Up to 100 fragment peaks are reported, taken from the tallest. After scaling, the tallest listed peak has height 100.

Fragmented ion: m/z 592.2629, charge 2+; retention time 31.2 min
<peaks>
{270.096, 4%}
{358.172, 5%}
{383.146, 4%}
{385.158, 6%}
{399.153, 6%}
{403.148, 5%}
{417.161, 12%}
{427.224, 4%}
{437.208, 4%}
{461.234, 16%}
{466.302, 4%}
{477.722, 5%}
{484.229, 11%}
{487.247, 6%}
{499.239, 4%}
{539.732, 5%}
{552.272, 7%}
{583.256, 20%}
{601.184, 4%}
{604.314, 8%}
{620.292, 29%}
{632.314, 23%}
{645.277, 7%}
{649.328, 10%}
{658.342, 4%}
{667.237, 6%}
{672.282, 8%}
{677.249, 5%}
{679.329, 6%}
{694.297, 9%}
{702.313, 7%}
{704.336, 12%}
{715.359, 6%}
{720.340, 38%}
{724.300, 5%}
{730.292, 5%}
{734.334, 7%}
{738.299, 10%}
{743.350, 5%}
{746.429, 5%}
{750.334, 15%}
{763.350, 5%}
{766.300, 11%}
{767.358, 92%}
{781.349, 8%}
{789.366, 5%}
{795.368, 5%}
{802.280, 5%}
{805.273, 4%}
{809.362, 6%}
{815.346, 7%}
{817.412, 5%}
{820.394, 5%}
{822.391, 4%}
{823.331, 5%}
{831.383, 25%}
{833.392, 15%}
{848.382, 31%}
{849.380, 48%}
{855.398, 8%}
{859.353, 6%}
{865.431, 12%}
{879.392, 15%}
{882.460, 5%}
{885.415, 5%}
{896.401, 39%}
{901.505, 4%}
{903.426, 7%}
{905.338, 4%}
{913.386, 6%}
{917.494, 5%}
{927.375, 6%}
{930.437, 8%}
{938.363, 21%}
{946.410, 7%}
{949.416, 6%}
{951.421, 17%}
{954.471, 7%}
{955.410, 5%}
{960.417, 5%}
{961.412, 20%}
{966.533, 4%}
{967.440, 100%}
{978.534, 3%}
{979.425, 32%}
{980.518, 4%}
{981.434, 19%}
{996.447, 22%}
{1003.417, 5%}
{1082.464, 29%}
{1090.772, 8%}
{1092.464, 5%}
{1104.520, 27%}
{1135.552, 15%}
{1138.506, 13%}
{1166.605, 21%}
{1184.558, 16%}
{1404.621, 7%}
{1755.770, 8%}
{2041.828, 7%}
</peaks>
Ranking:
- TDAEFRQMW	99%
PTMs: none
Formula: C52H74N14O16S
Calculated monoisotopic mass: 1182.5128 Da
Mass error: -1.3 ppm
Share of listed intensity explained: 39%
Cleavages seen: 7 of 8
Protein's organism: Homo sapiens
Fragment ions:
y7	967.44
y5	767.36
y6	896.40
b8	979.43
b7	848.38
y4	620.29
y8	1082.46
prec-18(2+)	583.26
b8-18	961.41
a8	951.42
y5-17	750.33
b4	417.16
y7(2+)	484.23
b6-18	702.31
b4-18	399.15
y7-18	949.42
a7	820.39

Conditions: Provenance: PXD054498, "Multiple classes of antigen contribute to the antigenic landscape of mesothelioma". Sample from Homo sapiens. Conditions of this sample: material: pleural effusion cells; clinical group: epithelioid malignant pleural mesothelioma; extract: HLA class I peptides (W6/32 immunoprecipitation). A protease was not used on the sample before the peptides were measured. Which instrument? Bruker Daltonics timsTOF series.